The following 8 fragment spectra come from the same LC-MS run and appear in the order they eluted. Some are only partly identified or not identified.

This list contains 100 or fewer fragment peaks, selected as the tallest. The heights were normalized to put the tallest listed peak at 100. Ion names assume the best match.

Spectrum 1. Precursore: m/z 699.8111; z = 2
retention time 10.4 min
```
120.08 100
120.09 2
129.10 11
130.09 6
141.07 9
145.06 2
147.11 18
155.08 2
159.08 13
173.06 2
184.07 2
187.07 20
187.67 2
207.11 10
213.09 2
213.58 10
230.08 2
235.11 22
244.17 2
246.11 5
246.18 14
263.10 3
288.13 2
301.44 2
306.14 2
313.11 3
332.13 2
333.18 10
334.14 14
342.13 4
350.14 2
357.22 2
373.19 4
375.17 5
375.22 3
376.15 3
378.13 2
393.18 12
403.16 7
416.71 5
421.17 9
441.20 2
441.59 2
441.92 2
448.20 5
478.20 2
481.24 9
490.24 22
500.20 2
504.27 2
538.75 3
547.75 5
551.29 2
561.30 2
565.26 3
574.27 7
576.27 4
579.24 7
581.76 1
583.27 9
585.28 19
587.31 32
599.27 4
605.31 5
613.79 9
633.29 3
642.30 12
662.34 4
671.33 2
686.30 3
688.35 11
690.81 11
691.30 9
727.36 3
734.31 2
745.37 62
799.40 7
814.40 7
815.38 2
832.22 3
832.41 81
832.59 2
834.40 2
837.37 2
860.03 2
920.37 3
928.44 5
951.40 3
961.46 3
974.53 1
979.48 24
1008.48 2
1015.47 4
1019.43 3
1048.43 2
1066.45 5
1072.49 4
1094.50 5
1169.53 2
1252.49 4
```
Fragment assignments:
ion	m/z
y(1)-H2O	129.10
y(1)-NH3	130.09
a(2)	145.06
y(1)	147.11
b(2)	173.06
b(3)	230.08
y(3)	333.18
y(4)	448.20
y(5)	561.30
y(11)-H2O^2	576.27
y(11)^2	585.28
y(12)^2	613.79
y(13)-H2O^2	633.29
y(13)^2	642.30
y(6)	662.34
prec-H2O^2	690.81
prec-NH3^2	691.30
y(7)	799.40
y(8)	928.44
b(10)	951.40
y(9)	1015.47
b(11)-H2O	1048.43
b(11)	1066.45
y(10)	1072.49
y(11)	1169.53
b(13)	1252.49
Ranking:
1) N[+0.9840]GGPGSEHTIDGEK - near certain
Monoisotopic mass: 1397.6059 Da | Mass error: +1.2 ppm | Backbone bonds with an ion: 12 of 13 | Organism: Danio rerio | Order not fixed by the main ion series: G12-E13

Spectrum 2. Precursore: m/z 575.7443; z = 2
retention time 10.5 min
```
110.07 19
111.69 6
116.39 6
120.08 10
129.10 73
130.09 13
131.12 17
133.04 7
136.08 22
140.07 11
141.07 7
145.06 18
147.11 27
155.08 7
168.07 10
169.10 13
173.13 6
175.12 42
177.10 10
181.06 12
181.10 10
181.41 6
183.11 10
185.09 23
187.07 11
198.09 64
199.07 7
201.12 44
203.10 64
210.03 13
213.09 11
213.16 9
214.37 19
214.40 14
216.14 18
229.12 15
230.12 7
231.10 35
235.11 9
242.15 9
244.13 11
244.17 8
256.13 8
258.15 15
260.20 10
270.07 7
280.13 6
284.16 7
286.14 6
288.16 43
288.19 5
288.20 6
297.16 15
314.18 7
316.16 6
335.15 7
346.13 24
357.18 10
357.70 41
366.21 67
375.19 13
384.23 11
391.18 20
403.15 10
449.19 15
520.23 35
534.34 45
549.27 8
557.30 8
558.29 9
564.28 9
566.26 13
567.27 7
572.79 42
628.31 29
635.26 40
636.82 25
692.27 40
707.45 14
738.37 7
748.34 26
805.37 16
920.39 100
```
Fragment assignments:
ion	m/z
immonium C(cam)	133.04
y(1)	175.12
a(2)	203.10
b(2)-H2O	213.09
b(2)	231.10
y(2)	335.15
b(3)	346.13
internal LD[+57.0215]A	357.18
y(3)	449.19
y(4)	520.23
y(5)	692.27
y(6)	805.37
y(7)	920.39
Ranking:
1) TEDLD[+57.0215]ANC[+57.0215]R - toss-up
2) TED[+57.0215]LDANC[+57.0215]R - long shot
The site of the modification is ambiguous.

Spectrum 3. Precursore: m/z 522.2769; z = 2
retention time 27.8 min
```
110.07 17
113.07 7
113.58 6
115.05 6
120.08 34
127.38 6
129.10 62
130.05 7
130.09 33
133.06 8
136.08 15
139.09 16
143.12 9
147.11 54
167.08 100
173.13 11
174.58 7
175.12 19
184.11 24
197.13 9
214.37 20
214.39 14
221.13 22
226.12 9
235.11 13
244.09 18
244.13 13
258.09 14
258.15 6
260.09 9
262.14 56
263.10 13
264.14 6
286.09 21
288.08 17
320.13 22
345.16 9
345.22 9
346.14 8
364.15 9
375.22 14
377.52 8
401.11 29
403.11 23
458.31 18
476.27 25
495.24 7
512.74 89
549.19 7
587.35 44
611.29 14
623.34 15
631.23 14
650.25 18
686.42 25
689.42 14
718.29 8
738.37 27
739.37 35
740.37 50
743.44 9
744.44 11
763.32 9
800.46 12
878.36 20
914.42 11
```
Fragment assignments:
ion	m/z
b(2)	115.05
y(1)	175.12
b(3)	244.09
y(3)	345.22
y(4)	458.31
y(5)	587.35
y(6)	686.42
y(7)	800.46
Ranking:
1) GGENVELGIR - very likely
Monoisotopic mass: 1042.5407 Da | Mass error: -1.4 ppm | Backbone bonds with an ion: 7 of 9 | Cleavage: one end was not made by the enzyme | Order not fixed by the main ion series: G8-I9

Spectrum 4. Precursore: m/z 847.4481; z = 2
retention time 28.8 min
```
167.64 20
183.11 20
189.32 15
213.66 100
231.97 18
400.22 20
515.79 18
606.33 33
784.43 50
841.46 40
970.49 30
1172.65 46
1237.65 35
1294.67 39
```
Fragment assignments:
ion	m/z
b(2)-H2O	183.11
b(4)	400.22
y(8)	784.43
y(9)	970.49
y(12)	1237.65
y(13)	1294.67
Ranking:
1) VTAQGPGLE[+57.0215]PAGNIANK - long shot

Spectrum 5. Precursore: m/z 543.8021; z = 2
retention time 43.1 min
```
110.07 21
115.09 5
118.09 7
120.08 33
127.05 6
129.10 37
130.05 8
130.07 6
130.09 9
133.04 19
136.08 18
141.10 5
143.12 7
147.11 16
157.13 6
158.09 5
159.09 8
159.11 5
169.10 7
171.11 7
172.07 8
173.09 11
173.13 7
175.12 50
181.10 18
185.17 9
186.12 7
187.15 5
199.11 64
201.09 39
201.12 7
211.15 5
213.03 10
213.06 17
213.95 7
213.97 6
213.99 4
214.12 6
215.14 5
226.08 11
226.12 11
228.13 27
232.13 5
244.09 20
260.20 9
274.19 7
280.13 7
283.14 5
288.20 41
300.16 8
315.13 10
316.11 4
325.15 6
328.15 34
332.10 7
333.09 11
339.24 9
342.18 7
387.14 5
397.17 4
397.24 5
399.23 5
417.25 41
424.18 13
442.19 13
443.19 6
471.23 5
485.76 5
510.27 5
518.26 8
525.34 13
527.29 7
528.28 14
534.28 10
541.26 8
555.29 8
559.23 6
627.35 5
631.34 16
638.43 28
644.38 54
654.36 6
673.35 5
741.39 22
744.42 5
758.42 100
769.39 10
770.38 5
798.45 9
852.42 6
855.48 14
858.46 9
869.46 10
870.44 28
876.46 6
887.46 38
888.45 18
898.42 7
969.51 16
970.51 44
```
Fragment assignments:
ion	m/z
y(1)-NH3	158.09
y(1)	175.12
b(2)	228.13
y(2)	274.19
b(3)-NH3	325.15
b(3)	342.18
y(4)	518.26
y(5)	631.34
y(6)	744.42
y(7)	858.46
Ranking:
1) INNLIDEVR isolated at M+1 - likely

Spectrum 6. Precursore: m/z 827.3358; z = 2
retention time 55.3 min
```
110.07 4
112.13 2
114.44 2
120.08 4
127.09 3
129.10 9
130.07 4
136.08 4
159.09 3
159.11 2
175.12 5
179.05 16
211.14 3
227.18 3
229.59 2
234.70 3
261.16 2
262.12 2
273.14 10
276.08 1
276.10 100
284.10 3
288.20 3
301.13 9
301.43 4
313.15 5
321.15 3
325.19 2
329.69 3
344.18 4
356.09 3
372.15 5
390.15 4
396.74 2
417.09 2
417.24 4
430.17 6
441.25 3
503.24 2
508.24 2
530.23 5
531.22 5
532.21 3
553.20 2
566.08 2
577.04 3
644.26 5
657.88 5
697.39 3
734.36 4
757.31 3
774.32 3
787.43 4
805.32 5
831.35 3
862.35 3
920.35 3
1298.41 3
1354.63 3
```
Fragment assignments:
ion	m/z
immonium F	120.08
immonium W	159.09
y(1)	179.05
internal GFG	262.12
a(2)	273.14
y(2)	276.10
b(2)-NH3	284.10
b(2)	301.13
y(3)	390.15
b(3)	430.17
b(4)	531.22
y(8)	805.32
b(8)-H2O	831.35
y(9)	862.35
Ranking:
1) NWETGFGGPGSSSNPC[+57.0215] - near certain
Monoisotopic mass: 1652.6525 Da | Mass error: +2.7 ppm | Backbone bonds with an ion: 8 of 15 | Organism: Danio rerio | Cleavage: one end was not made by the enzyme | Order not fixed by the main ion series: N1-W2, G5-G7, P9-S13

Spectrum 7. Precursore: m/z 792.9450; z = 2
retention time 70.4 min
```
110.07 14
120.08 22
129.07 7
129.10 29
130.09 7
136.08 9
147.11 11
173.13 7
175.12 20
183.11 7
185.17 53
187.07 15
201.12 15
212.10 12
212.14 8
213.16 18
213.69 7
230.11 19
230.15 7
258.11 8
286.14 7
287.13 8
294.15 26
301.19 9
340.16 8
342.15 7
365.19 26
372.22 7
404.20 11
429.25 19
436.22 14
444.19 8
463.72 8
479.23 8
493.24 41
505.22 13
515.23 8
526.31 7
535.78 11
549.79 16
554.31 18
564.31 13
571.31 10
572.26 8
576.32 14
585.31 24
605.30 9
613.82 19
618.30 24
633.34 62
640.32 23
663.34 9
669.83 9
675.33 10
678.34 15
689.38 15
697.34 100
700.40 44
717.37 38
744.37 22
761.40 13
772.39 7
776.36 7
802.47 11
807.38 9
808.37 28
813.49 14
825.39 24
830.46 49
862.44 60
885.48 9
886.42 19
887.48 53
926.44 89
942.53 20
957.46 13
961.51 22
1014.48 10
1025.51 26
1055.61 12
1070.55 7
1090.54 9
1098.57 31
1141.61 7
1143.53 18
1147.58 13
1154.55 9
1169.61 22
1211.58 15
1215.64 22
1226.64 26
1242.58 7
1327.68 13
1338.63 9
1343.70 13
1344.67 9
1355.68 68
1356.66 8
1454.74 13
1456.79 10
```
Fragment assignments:
ion	m/z
y(1)	175.12
y(11)-H2O^2	663.34
y(6)	700.40
b(6)	772.39
y(7)	813.49
b(7)	885.48
y(8)	942.53
y(9)	1055.61
y(10)	1215.64
y(11)	1343.70
y(12)	1456.79
Ranking:
1) KLQC[+57.0215]LEIPILSDR - very likely
Monoisotopic mass: 1583.8705 Da | Mass error: +3.1 ppm | Backbone bonds with an ion: 8 of 12 | Cleavage: one end was not made by the enzyme | Order not fixed by the main ion series: P8-D12

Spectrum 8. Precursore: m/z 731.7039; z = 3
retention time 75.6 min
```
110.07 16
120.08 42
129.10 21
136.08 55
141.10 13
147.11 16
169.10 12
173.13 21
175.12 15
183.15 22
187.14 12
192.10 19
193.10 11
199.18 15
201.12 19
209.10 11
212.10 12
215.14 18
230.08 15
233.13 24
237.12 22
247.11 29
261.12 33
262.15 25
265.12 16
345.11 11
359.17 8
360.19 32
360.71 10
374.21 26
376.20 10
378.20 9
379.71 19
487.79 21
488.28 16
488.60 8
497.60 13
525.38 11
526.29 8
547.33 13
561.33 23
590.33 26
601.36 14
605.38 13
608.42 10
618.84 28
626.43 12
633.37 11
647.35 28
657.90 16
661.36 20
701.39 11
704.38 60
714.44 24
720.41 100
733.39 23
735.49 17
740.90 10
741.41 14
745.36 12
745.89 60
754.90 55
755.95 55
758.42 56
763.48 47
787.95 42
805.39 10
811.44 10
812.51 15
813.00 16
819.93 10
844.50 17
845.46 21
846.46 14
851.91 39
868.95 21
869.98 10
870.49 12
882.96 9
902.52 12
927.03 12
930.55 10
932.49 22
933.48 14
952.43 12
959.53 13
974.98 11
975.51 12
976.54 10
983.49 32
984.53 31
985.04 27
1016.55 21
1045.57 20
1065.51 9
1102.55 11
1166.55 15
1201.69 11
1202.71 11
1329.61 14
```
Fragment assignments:
ion	m/z
immonium H	110.07
y(1)-H2O	129.10
immonium Y	136.08
y(1)	147.11
a(2)	237.12
b(2)-H2O	247.11
b(2)	265.12
b(3)-H2O	360.19
b(3)	378.20
b(6)-H2O	733.39
y(6)	805.39
y(13)^2	851.91
y(7)	952.43
y(8)	1065.51
y(9)-CH4SO	1102.55
y(9)	1166.55
y(10)	1329.61
Ranking:
1) YTLLPYLYTLM[+15.9949]YEAH[+57.0215]TK - toss-up
2) YTLLPYLYTLM[+15.9949]YE[+57.0215]AHTK - long shot
The site of the modification is ambiguous.

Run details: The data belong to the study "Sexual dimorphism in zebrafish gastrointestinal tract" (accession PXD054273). Sample organism: Danio rerio. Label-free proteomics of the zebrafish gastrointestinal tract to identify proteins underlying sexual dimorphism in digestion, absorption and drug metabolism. The proteins underwent trypsin digestion. Tandem mass spectra were obtained on Q Exactive HF by means of HCD fragmentation.